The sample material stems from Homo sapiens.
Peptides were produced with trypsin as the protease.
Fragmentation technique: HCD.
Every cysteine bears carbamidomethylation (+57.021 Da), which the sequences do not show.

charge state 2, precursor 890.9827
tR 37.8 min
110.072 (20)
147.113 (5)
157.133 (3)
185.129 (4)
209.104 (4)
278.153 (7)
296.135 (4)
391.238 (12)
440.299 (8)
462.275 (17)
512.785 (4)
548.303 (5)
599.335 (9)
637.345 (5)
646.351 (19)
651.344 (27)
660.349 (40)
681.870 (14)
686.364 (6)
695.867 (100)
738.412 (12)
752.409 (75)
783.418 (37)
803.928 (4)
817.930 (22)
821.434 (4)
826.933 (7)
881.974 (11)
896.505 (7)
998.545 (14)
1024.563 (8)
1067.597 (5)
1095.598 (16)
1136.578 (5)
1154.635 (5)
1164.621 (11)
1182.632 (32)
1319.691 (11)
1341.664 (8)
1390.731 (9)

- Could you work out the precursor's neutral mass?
  1779.951 Da, calculated as (m/z − 1.00728) × 2.

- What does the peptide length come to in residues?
  16 amino acid residues.

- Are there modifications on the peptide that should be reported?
  No modification to report.

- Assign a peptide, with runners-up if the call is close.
  AIVRPMDIQASHALMK
ID confidence: firm, 99%

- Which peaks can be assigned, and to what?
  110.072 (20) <immonium H>
147.113 (5) <y_1>
157.133 (3) <a_2>
185.129 (4) <b_2>
209.104 (4) <internal-HA>
278.153 (7) <y_2>
296.135 (4) <internal-ASH>
391.238 (12) <y_3>
440.299 (8) <b_4>
462.275 (17) <y_4>
512.785 (4) <b_9^2+>
548.303 (5) <b_10^2+>
599.335 (9) <y_5>
637.345 (5) <?>
646.351 (19) <?>
651.344 (27) <b_12-H2O^2+>
660.349 (40) <b_12^2+>
681.870 (14) <?>
686.364 (6) <y_6>
695.867 (100) <b_13^2+>
738.412 (12) <?>
752.409 (75) <b_14^2+>
783.418 (37) <b_7>
803.928 (4) <?>
817.930 (22) <b_15^2+>
821.434 (4) <?>
826.933 (7) <?>
881.974 (11) <precursor-H2O^2+>
896.505 (7) <b_8>
998.545 (14) <y_9>
1024.563 (8) <b_9>
1067.597 (5) <a_10>
1095.598 (16) <b_10>
1136.578 (5) <?>
1154.635 (5) <a_11>
1164.621 (11) <b_11-H2O>
1182.632 (32) <b_11>
1319.691 (11) <b_12>
1341.664 (8) <y_12>
1390.731 (9) <b_13>